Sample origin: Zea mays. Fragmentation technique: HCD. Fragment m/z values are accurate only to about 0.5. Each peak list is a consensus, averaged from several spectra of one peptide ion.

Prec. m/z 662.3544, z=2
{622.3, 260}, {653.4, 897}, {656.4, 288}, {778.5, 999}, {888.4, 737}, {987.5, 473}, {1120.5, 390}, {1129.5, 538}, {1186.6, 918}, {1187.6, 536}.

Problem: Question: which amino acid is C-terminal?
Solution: Lysine [K].

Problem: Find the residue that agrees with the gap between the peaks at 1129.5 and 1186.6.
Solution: The gap comes to 57.1. The residue that fits is glycine (G), residue mass 57.0.

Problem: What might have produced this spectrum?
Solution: HGAAVTLQNLDGK - firm

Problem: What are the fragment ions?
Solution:
888.4	y8+
987.5	y9+
1129.5	y11+
1186.6	y12+
778.5	b8+
1120.5	b11+
656.4	y6-H2O+
622.3	a7+
653.4	precursor-H2O++
1187.6	y12+ isotope

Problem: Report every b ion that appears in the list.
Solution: b8 and b11.

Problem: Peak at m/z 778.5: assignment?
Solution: m/z 778.5 corresponds to b8+, i.e. the first 8 residues (HGAAVTLQ), charge 1+.

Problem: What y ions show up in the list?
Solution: y8, y9, y11 and y12.

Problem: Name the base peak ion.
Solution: Peak at m/z 778.5, assigned b8+: the first 8 residues (HGAAVTLQ), charge 1+.